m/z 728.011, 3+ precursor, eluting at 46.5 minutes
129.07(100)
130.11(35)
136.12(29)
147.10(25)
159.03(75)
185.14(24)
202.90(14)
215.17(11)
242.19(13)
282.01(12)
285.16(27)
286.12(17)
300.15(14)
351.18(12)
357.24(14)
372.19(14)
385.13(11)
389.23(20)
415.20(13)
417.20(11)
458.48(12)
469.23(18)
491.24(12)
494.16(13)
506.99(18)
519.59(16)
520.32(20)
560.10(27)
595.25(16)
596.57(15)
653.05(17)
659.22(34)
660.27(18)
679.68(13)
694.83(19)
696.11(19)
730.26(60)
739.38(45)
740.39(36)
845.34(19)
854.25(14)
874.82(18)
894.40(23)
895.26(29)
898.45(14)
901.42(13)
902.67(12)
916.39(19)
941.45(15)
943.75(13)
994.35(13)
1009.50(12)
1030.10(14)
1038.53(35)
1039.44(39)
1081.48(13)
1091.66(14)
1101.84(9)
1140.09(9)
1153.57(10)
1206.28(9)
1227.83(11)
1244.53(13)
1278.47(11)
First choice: HM(ox)FQVAWNNPSDPYKGFK
Estimated probability: 99%
Alternative assignments: none found
Calculated monoisotopic mass: 2181.0102 Da
Backbone bonds with an ion: 10 of 17
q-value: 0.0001
Protein's organism: Xenopus laevis
Neutral mass: 2181.011 Da
Order taken from the database: H1-M2, F3-Q4, W7-N8, S11-D12, P13-K15, G16-F17
Peak assignments: {"147.10": "y(1)", "351.18": "y(3)", "739.38": "y(6)", "941.45": "y(8)", "1038.53": "y(9)", "385.13": "y(10)³⁺", "285.16": "b(2)", "560.10": "b(4)", "659.22": "b(5)", "730.26": "b(6)", "129.07": "y(1)-H2O", "898.45": "b(7)-H2O", "1009.50": "b(17)-H2O²⁺", "916.39": "b(7) or b(15)²⁺", "136.12": "Imm-Y", "159.03": "Imm-W", "660.27": "b(5) iso1"}

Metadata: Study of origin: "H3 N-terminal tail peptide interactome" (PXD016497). The specimen is from Xenopus laevis. Conditions of this sample: material: egg extract; extract: biotinylated H3.3 N-terminal tail peptide pull-down, streptavidin beads. The enzyme used for digestion was trypsin. Instrument used: Orbitrap Fusion. Fragmentation used: HCD. Expect fragment mass errors of up to 0.5 m/z.